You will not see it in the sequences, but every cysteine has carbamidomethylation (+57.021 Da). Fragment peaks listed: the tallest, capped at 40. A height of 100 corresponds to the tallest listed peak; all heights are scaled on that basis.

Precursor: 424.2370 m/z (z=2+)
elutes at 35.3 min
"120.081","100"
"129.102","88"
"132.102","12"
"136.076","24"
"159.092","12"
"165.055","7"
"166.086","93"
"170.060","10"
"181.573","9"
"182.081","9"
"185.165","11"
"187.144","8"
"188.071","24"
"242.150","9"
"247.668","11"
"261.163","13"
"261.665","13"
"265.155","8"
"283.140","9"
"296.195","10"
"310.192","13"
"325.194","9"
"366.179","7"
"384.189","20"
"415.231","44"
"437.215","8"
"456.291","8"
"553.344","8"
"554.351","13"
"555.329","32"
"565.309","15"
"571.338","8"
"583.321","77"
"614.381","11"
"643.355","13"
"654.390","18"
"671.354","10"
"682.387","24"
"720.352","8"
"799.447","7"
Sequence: KATGGPAVF
Confidence: 0.90
Elemental formula: C39H62N10O11
Calculated mass: 846.4600 Da
Precursor mass error: -0.6 ppm
Intensity explained: 50%
Bond coverage: 3 of 8
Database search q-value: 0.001
From protein: Serine/threonine-protein kinase BRSK2 (BRSK2, Q8IWQ3)
Position in protein: 575-583
Observed mass: 846.459 Da
Annotated peaks:
- 166.086: y1 +F
- 265.155: y2 +V
- 415.231: b5
- 583.321: b7 +PA
- 682.387: b8 +V
- 565.309: b7-H2O
- 555.329: a7
- 654.390: a8
- 283.140: int. GGPA
- 120.081: imm(F)

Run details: The sample comes from Homo sapiens. The peptides come from proteins digested with chymotrypsin. Acquisition: HCD on Orbitrap Eclipse.